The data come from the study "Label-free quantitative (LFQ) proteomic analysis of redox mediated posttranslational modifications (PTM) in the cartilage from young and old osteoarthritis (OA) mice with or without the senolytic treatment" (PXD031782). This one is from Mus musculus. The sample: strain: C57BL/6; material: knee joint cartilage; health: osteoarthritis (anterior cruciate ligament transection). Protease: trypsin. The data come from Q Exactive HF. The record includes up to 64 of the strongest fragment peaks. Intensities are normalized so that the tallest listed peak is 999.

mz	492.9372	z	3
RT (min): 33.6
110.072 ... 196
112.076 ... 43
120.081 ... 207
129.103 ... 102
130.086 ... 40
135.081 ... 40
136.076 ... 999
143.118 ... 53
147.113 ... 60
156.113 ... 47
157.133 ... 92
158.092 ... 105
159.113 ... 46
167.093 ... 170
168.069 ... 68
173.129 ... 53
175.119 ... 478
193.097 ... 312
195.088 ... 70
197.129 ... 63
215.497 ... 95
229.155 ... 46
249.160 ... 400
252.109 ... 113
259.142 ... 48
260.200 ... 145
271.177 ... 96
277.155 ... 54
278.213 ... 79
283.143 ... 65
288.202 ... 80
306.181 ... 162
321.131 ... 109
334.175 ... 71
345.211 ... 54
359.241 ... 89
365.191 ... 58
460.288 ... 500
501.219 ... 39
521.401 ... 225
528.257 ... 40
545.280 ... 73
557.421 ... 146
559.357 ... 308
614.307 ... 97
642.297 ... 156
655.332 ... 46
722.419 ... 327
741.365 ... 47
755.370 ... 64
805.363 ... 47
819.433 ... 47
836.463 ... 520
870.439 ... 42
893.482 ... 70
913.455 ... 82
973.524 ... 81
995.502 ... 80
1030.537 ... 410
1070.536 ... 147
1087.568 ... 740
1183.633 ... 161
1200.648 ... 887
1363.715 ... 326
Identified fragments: imm(Y) at 136.08; y7 at 836.46; y4 at 460.29; y1 at 175.12; y9 at 1030.54; internal YL-28 at 249.16; y6 at 722.42; y5 at 559.36; imm(H) at 110.07; internal GH-28 at 167.09; a2 at 306.18; internal HN at 252.11; y1-17 at 158.09; y2-17 at 271.18; y3 at 359.24; y8 at 973.52; y2 at 288.20; b2 at 334.18; internal GH at 195.09; internal YL at 277.16; a1 at 143.12; y7-17 at 819.43
Assignment: (+57.02)-LYLGHNYVTAIR
Match probability: 0.50
Competing matches: LYLGH(+57.02)NYVTAIR, probability 0.20; something else, probability 0.30
Precursor neutral mass: 1475.790 Da